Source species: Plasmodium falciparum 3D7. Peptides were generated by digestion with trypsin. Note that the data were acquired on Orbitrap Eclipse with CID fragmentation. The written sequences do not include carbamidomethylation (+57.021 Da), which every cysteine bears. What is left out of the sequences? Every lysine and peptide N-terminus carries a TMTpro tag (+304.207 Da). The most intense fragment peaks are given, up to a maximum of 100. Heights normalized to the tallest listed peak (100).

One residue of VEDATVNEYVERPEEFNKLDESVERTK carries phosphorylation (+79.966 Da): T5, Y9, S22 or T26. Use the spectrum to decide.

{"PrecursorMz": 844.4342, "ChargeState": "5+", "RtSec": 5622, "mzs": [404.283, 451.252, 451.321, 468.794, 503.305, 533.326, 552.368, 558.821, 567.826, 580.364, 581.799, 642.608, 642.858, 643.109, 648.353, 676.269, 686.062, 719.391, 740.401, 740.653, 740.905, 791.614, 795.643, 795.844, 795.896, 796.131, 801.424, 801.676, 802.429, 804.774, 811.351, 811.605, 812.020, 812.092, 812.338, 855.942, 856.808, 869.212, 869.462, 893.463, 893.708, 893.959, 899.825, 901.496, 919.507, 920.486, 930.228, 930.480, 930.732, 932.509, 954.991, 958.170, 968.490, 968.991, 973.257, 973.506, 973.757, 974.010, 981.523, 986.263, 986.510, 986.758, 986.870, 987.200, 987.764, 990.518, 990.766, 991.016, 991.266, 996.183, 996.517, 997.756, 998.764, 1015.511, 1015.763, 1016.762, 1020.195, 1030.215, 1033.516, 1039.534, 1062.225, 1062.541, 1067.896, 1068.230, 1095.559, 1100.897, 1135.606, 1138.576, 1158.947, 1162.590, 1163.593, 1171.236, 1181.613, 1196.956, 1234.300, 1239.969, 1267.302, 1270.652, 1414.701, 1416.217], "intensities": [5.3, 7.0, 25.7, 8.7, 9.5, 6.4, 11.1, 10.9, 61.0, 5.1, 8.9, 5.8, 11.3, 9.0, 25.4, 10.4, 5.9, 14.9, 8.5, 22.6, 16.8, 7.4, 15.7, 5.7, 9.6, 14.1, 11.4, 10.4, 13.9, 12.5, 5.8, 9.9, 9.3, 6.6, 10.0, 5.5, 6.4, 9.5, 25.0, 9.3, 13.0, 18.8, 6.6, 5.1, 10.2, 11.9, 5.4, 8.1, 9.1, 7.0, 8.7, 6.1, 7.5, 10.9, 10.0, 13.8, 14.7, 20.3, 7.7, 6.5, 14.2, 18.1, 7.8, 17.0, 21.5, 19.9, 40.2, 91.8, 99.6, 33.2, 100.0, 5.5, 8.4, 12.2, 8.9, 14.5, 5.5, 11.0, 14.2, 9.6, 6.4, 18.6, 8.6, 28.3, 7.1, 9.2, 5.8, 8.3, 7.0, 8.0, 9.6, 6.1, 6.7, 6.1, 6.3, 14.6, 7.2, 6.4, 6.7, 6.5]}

The site turns out to be S22: VEDATVNEYVERPEEFNKLDES(ph)VERTK. y5++ at 468.794 and y2 at 552.368 can be matched with the modification on S22, but not with it on T26. b14++ at 968.490 and b20+++ at 996.183 can be matched with the modification on S22, but not with it on Y9. The evidence from b6 at 919.507, b20+++ at 996.183 and y20+++ at 1062.541 fits S22 and not T5.

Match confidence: 0.95
Fragment annotation:
| m/z | ion |
|---|---|
| 996.517 | b20+++ isotope |
| 567.826 | y7-H3PO4++ |
| 996.183 | b20+++ |
| 451.321 | y1 |
| 648.353 | b3 |
| 1062.541 | y20+++ |
| 719.391 | b4 |
| 802.429 | b5-H2O |
| 552.368 | y2 |
| 968.991 | b14++ isotope |
| 919.507 | b6 |
| 1163.593 | b8 isotope |
| 503.305 | y6-H3PO4++ |
| 468.794 | y5++ |
| 1162.590 | b8 |
| 968.490 | b14++ |
| 533.326 | b2 |
| 404.283 | b1 |
| 901.496 | b6-H2O |